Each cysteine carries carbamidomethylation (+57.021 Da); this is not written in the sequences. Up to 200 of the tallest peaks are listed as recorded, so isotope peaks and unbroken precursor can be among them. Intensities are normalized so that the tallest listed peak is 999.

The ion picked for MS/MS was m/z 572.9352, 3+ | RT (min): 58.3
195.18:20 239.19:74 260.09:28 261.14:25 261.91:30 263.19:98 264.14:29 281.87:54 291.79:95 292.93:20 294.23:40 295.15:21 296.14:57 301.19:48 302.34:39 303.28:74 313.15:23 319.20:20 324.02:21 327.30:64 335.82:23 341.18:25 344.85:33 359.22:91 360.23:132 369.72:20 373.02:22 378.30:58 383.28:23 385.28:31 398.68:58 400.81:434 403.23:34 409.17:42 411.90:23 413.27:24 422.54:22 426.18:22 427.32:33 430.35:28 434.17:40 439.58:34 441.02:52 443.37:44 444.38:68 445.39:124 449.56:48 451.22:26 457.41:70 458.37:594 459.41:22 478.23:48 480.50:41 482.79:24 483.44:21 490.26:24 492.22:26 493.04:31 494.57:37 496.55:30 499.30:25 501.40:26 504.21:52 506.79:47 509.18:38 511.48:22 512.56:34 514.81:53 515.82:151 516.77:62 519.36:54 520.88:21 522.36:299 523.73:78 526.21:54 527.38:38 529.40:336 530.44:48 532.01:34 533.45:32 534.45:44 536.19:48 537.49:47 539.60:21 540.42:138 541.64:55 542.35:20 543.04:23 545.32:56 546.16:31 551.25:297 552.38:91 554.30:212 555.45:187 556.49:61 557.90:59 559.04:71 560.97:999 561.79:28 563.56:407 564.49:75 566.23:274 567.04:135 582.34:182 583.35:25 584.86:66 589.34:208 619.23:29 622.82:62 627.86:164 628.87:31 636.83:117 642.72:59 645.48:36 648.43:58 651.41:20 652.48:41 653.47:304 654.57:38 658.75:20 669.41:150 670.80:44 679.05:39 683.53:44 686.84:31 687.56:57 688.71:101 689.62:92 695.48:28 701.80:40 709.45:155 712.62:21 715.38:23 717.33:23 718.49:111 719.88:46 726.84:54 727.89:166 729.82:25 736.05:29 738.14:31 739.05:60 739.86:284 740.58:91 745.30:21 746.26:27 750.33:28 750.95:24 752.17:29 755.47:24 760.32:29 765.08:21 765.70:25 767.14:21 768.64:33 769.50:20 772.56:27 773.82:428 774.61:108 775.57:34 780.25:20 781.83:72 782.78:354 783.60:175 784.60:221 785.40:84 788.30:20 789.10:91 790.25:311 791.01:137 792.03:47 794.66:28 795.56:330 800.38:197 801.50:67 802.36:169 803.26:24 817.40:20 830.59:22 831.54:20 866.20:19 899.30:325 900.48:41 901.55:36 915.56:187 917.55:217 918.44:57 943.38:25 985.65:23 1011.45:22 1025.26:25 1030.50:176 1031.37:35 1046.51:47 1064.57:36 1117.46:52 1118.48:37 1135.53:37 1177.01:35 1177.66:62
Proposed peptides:
- HTTSIFDDFAHYEK[+6.0201], 99%
Calculated mass: 1715.7887 Da | Backbone bonds with an ion: 11 of 13 | Source protein: YTH domain-containing family protein 3 (Ythdf3, Q8BYK6) | Measured neutral mass: 1715.784 Da | Order taken from the database: T3-I5
Peak identities: {"239.19": "b2", "291.79": "y4++", "400.81": "y6++", "445.39": "y3", "458.37": "y7++", "515.82": "y8++", "522.36": "b5-H2O or b13+++", "540.42": "b5", "582.34": "y4", "583.35": "y4 isotope", "589.34": "y9++", "627.86": "b11-H2O++", "653.47": "y5", "654.57": "y5 isotope", "669.41": "b6-H2O", "709.45": "b12-H2O++", "718.49": "b12++", "739.86": "y12++", "773.82": "b13-H2O++", "782.78": "b13++", "790.25": "y13++", "800.38": "y6", "801.50": "y6 isotope", "802.36": "b7", "803.26": "b7 isotope", "915.56": "y7", "917.55": "b8", "918.44": "b8 isotope", "1030.50": "y8", "1031.37": "y8 isotope", "1064.57": "b9", "1177.66": "y9"}

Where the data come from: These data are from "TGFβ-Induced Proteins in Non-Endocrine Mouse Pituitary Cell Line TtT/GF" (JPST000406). Sample: Mus musculus. The sample: strain: TtT/GF; material: cultured cells; silac mix: vehicle (light) and TGFβ (heavy); fraction: fraction 7. Cleaved with trypsin. MS used: LTQ Orbitrap. Low-resolution MS/MS; allow 0.5 m/z on fragment masses.